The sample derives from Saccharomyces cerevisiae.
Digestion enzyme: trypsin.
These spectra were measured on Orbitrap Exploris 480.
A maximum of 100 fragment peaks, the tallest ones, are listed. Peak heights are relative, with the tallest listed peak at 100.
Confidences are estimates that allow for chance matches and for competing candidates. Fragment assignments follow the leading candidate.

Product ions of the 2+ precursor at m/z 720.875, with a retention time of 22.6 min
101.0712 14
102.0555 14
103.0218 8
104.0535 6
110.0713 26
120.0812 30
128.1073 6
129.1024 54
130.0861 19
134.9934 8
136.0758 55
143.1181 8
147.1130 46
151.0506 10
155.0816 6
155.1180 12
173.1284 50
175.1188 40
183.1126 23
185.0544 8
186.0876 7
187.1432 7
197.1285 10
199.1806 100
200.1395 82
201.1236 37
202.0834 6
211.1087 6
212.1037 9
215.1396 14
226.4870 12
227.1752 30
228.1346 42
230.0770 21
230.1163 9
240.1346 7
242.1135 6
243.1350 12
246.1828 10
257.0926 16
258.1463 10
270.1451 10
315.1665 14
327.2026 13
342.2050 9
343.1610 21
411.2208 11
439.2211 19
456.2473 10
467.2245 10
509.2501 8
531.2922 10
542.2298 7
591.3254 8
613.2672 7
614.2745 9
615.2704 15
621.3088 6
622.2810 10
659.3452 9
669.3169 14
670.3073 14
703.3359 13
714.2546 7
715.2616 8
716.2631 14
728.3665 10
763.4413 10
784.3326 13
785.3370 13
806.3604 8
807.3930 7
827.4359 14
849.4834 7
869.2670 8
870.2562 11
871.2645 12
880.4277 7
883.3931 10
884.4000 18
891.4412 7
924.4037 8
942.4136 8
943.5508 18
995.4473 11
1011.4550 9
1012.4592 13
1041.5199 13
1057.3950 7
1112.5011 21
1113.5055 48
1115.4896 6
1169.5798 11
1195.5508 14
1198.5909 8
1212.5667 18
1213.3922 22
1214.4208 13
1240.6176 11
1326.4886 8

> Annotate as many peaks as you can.
imm(Q) (101.0712), imm(M) (104.0535), y1-H2O (129.1024), y1-NH3 (130.0861), imm(Y) (136.0758), y1 (147.1130), a2 (173.1284), b2-H2O (183.1126), b2 (201.1236), y6 (728.3665), y7 (827.4359), y9 (1041.5199), y10 (1169.5798), y11 (1240.6176)

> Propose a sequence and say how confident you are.
* LSAQDVVAM[+15.9949]SLYK [confident, 99%]

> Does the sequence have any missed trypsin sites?
Missed cleavages: none.